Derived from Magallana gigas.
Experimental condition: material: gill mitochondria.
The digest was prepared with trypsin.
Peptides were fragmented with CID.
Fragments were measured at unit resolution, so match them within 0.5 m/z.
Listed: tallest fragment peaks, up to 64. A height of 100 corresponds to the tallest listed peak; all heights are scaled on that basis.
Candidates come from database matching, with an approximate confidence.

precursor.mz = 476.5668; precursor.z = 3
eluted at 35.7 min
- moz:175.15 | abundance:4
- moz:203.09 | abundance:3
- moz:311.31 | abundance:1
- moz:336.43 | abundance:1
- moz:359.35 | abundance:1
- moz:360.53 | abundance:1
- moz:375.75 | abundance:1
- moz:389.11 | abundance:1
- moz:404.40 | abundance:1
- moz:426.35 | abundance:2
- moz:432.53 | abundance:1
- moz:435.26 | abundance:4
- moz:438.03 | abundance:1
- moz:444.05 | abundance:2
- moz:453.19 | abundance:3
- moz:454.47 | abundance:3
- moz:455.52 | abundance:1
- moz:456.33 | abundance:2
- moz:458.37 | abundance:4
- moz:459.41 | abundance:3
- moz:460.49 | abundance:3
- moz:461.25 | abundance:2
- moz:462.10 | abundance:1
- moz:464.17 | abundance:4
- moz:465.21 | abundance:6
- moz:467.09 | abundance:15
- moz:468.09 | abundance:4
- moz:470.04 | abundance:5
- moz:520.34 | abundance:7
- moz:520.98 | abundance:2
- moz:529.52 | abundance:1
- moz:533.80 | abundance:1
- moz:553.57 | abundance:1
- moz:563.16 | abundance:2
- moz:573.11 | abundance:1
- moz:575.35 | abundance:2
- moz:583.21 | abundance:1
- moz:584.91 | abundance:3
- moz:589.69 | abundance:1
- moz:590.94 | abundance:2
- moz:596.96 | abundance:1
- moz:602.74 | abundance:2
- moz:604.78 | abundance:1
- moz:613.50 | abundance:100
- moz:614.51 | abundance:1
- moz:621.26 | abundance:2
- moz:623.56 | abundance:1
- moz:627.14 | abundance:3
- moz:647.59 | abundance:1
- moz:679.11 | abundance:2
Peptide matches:
- AMGEAVQMIHQGR, 0.99
PTMs: none
Chemical formula: C58H98N20O18S2
Calculated mass: 1426.6809 Da
Error: -1.7 ppm
Matched intensity: 54%
Measured neutral mass: 1426.679 Da
Order not fixed by the main ion series: A5-V6, Q7-R13
Annotation: y11^2 at 613.50 | y9^2 at 520.34 | y7^2 at 435.26 | b2 at 203.09 | y10^2 at 584.91 | y12^2 at 679.11